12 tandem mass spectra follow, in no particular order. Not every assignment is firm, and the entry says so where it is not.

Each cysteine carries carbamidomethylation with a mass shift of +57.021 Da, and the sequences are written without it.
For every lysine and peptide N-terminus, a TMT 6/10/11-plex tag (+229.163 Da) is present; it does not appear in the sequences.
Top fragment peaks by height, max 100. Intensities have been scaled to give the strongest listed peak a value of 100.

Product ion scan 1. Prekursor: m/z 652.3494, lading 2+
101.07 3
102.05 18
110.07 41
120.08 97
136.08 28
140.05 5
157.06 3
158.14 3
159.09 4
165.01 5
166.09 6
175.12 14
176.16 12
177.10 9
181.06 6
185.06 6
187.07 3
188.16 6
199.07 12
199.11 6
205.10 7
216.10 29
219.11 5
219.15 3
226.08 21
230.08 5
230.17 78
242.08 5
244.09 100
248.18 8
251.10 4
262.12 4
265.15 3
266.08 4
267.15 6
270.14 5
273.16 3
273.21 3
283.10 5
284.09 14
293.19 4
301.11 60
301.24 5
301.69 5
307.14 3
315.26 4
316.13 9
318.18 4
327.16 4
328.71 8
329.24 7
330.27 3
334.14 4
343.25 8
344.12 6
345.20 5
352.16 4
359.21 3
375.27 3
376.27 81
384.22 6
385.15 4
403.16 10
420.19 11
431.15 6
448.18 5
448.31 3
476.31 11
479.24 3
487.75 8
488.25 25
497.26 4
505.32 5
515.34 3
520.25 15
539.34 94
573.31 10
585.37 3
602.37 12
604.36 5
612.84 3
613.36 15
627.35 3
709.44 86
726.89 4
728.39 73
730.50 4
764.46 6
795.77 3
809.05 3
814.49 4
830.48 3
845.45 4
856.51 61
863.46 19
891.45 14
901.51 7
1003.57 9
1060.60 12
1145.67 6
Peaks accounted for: none made
Call: none found

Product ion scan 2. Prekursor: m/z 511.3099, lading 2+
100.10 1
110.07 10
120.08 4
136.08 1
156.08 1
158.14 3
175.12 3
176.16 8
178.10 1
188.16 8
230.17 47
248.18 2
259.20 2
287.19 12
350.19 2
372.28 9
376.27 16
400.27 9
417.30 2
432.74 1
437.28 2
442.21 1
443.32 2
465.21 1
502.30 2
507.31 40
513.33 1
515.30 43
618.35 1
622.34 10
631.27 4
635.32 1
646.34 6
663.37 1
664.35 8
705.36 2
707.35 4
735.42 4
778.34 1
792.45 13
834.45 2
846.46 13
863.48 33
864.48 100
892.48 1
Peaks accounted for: none made
Call: no reliable match

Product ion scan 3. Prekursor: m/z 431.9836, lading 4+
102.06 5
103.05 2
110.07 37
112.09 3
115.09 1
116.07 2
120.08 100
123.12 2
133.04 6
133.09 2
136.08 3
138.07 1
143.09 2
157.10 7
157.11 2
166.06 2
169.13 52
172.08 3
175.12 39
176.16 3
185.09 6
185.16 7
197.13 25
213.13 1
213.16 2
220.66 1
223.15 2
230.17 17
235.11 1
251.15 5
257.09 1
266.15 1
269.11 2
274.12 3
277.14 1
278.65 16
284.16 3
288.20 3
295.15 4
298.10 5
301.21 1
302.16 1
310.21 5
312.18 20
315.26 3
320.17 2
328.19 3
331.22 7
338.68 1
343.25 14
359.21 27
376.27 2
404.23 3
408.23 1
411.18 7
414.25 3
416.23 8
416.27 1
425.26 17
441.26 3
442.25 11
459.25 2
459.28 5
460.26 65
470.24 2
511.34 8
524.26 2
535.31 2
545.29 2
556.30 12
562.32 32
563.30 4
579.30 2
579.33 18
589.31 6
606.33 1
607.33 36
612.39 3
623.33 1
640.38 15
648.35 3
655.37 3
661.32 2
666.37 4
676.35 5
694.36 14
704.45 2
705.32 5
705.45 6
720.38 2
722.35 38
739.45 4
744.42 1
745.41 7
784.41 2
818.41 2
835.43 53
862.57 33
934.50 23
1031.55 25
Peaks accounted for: 120.08 = imm(F) | 460.26 = b2 | 835.43 = y6 | 169.13 = int. PV-28 | 175.12 = y1 | 722.35 = y5 | 110.07 = imm(H) | 607.33 = b3 | 562.32 = y4 | 359.21 = b1 | 1031.55 = y8 | 197.13 = int. PV | 934.50 = y7 | 312.18 = y2 | 579.33 = a3 | 425.26 = y3 | 230.17 = cleaved tag | 694.36 = b4 | 442.25 = b2-18 | 411.18 = int. LCH | 331.22 = a1 | 185.16 = int. VL-28 | 157.10 = int. SP-28 | 185.09 = int. SP | 589.31 = b3-18 | 133.04 = imm(C(cam)) | 298.10 = int. CH | 705.32 = y5-17 | 251.15 = int. HL | 676.35 = b4-18 | 310.21 = int. PVL | 102.06 = imm(E) | 666.37 = a4 | 295.15 = y2-17 | 284.16 = int. SPV | 112.09 = imm(R-17) | 274.12 = int. LC | 213.16 = int. VL | 545.29 = y4-17 | 524.26 = int. LCHL | 157.11 = y1-18 | 223.15 = int. HL-28 | 470.24 = int. PVLC | 720.38 = int. PVLCHL | 818.41 = y6-17 | 235.11 = int. FS | 408.23 = y3-17 | 213.13 = y3^2 | 266.15 = int. SPV-18
Call: ETFSPVLCHLHR 99%
Error: +1.3 ppm
Explained intensity: 78%
Residues the ladder does not order: none

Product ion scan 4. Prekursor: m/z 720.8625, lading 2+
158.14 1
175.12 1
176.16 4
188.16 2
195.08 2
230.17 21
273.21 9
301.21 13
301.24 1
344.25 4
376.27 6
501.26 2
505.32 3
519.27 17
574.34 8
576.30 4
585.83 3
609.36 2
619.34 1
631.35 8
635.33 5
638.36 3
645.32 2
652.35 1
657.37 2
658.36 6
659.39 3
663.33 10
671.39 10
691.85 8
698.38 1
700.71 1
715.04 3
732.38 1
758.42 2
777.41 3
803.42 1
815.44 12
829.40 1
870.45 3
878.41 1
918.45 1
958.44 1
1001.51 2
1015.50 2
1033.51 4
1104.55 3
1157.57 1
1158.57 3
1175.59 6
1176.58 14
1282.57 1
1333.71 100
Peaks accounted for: none made
Call: none found

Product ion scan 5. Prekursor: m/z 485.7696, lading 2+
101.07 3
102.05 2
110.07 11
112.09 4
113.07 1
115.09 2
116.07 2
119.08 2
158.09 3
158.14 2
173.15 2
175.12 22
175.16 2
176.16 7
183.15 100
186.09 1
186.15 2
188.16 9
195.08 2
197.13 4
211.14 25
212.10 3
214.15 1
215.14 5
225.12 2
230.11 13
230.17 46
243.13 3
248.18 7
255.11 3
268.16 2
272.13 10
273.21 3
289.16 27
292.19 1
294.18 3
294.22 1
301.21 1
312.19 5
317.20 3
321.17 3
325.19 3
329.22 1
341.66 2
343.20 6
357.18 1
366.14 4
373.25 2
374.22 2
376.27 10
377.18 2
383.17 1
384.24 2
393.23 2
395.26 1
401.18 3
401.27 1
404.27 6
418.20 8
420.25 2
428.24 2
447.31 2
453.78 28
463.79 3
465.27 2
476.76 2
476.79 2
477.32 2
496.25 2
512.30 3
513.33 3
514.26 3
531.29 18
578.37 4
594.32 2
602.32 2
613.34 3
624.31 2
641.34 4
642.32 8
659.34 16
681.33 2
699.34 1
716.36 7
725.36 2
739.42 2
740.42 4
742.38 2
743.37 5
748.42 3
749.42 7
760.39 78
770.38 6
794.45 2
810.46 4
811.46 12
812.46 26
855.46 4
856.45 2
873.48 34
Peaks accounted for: none made
Call: unassigned

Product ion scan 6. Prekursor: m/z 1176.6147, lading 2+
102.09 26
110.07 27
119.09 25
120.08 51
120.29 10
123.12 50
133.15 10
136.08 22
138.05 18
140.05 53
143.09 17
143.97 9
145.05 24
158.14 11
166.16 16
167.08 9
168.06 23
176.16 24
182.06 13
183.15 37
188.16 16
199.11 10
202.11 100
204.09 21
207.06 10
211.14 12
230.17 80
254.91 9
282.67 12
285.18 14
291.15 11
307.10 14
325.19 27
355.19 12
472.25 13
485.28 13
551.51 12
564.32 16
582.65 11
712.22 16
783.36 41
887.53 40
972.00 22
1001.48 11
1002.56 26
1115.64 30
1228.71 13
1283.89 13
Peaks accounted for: none made
Call: unknown

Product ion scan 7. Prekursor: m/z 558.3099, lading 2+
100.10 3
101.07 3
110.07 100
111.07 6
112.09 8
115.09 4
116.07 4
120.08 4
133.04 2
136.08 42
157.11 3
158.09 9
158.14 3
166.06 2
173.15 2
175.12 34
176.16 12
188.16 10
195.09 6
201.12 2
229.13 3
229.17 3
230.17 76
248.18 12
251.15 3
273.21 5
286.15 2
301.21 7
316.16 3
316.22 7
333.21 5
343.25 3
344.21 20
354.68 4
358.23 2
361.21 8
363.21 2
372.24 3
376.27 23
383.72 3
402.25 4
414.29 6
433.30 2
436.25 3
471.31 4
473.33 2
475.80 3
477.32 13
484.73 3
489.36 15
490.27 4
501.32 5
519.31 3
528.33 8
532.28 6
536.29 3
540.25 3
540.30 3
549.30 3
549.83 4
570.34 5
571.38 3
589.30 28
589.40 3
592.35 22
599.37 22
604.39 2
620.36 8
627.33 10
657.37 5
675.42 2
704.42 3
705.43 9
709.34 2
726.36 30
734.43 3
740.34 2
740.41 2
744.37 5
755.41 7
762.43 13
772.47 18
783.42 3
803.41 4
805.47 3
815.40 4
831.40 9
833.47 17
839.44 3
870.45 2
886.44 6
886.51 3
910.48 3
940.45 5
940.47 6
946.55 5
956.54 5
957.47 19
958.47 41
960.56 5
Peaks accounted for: 230.17 = cleaved tag | 136.08 = imm(Y) | 175.12 = y1 | 726.36 = y6-18 | 158.09 = y1-17 | 620.36 = b4 | 112.09 = imm(R-17) | 301.21 = b1 | 744.37 = y6 | 273.21 = a1 | 815.40 = y7 | 120.08 = imm(F) | 372.24 = b2 | 549.30 = parent-18^2 | 229.13 = y2-17 | 783.42 = b5 | 519.31 = b3 | 316.16 = y3-17 | 157.11 = y1-18 | 870.45 = b6
Call: AAFTYSAR 80%

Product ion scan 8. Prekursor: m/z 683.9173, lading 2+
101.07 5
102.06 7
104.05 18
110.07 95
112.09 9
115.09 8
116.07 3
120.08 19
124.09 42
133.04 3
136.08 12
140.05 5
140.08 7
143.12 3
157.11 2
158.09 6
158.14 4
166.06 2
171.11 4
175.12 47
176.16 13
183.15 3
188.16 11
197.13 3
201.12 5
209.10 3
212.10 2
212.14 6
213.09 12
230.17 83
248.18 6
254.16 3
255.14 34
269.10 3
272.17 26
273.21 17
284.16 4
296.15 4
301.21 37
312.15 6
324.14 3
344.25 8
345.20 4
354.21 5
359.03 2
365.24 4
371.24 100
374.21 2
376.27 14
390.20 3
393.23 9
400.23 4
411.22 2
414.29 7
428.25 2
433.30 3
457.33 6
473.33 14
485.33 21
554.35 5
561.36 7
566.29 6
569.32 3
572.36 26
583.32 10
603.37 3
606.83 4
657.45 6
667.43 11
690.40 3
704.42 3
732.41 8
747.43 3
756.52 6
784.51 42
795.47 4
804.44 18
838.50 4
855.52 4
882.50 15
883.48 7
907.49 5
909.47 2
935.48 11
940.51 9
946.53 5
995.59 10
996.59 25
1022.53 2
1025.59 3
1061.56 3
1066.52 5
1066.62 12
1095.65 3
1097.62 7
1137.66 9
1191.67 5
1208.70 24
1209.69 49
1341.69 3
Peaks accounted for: 371.24 = y3 | 230.17 = cleaved tag | 175.12 = y1 | 784.51 = b6 | 301.21 = b1 | 255.14 = y2-17 | 272.17 = y2 | 572.36 = b4 | 996.59 = b8 | 485.33 = b3 | 273.21 = a1 | 882.50 = y8 | 1066.62 = y10 | 213.09 = int. PD | 667.43 = b5-18 | 583.32 = y5 | 995.59 = y9 | 112.09 = imm(R-17) | 344.25 = a2 | 457.33 = a3 | 566.29 = y5-17 | 158.09 = y1-17 | 756.52 = a6 | 312.15 = int. VPD | 354.21 = y3-17 | 554.35 = b4-18 | 201.12 = int. IS | 795.47 = y7 | 254.16 = y2-18 | 197.13 = int. VP | 1095.65 = b9 | 157.11 = y1-18 | 411.22 = int. VPDV
Call: AAISLVPDVPR 99%
Error: +1.3 ppm
Explained intensity: 51%
Residues the ladder does not order: L5-V6, P7-D8

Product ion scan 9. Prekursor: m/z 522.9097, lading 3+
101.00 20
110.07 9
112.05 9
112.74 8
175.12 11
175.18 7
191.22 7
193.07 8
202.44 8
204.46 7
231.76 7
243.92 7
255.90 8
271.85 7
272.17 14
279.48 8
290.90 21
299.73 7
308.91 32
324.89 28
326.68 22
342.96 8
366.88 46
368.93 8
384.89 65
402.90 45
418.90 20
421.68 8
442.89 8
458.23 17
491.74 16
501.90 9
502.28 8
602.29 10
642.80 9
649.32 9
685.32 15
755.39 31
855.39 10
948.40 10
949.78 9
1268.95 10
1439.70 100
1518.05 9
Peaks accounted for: none made
Call: unknown

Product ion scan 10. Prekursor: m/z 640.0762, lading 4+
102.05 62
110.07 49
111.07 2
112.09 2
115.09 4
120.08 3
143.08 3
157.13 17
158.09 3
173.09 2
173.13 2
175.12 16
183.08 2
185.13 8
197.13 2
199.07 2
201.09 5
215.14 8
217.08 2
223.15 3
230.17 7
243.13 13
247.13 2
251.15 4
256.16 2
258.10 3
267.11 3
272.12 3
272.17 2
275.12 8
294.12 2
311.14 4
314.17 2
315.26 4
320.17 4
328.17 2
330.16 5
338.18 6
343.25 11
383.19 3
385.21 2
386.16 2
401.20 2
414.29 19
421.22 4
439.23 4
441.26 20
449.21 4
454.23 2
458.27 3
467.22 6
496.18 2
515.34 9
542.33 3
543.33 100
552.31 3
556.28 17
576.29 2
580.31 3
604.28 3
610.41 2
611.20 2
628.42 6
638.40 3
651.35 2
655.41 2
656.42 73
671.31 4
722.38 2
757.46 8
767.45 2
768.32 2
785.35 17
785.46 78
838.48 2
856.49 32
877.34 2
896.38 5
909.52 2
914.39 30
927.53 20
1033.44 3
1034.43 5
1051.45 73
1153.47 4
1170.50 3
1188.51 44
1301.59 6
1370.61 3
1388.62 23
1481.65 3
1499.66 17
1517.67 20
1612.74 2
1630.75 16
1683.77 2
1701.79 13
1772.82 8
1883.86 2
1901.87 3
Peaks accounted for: none made
Call: unidentified

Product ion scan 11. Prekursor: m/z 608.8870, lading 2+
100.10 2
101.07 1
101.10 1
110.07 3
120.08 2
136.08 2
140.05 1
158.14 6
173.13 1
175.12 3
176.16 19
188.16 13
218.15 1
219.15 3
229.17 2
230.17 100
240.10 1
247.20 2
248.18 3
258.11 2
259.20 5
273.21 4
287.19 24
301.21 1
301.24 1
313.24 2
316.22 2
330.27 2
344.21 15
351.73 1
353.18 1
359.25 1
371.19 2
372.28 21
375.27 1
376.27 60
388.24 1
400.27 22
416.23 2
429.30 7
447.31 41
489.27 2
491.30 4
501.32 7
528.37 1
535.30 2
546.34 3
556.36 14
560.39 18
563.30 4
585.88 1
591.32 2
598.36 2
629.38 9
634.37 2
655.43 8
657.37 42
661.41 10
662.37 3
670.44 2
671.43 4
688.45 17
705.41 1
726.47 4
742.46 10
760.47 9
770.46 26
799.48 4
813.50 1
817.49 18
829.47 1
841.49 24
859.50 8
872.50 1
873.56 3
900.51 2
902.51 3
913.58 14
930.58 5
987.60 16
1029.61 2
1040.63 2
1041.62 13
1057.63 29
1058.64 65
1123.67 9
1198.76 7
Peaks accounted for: 230.17 = cleaved tag | 376.27 = y1 | 657.37 = b4 | 447.31 = y2 | 770.46 = b5 | 287.19 = b1 | 841.49 = b6 | 400.27 = b2 | 372.28 = a2 | 817.49 = y5 | 560.39 = y3 | 688.45 = y4 | 742.46 = a5 | 629.38 = a4 | 429.30 = y2-18 | 501.32 = a3 | 930.58 = y6 | 259.20 = a1 | 671.43 = y4-17 | 799.48 = y5-18 | 258.11 = int. EQ | 371.19 = int. IEQ | 670.44 = y4-18 | 353.18 = int. IEQ-18 | 359.25 = y1-17 | 813.50 = a6 | 240.10 = int. EQ-18 | 101.07 = imm(Q)
Call: GIEQIAK 90%
Error: +0.1 ppm
Explained intensity: 58%
Residues the ladder does not order: none

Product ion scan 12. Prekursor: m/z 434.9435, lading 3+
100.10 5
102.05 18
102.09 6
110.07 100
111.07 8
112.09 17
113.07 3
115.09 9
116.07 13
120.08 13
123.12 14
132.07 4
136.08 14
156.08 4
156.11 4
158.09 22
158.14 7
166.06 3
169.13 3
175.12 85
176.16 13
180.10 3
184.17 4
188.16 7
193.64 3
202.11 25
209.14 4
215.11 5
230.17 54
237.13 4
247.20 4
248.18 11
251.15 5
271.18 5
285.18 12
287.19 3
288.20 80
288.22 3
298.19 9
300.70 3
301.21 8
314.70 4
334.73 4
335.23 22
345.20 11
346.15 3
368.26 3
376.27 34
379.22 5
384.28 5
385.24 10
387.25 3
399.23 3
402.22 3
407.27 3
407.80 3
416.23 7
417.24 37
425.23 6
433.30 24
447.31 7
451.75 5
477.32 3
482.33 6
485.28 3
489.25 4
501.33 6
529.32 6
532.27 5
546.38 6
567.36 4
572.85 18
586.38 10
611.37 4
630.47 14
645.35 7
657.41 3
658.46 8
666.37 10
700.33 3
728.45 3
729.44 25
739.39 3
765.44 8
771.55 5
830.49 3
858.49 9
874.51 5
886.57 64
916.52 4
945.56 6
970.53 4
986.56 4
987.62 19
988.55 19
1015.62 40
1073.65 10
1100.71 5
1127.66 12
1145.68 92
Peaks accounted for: 175.12 = y1 | 288.20 = y2 | 886.57 = b4 | 230.17 = cleaved tag | 1015.62 = b5 | 417.24 = y3 | 158.09 = y1-17 | 987.62 = a5 | 102.05 = imm(E) | 112.09 = imm(R-17) | 630.47 = a2 | 586.38 = int. KID | 301.21 = b1 | 658.46 = b2 | 645.35 = y5 | 771.55 = b3 | 271.18 = y2-17 | 532.27 = y4 | 399.23 = y3-18
Call: AKIDELR 45% or AKLDELR 45%
These differ only by I and L, which have the same mass.

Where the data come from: The specimen is from Nematostella vectensis. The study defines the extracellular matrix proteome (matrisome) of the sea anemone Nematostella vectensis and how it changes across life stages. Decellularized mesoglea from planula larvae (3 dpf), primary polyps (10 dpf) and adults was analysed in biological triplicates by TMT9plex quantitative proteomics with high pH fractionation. Peptides were generated by digestion with trypsin. The instrument was Q Exactive.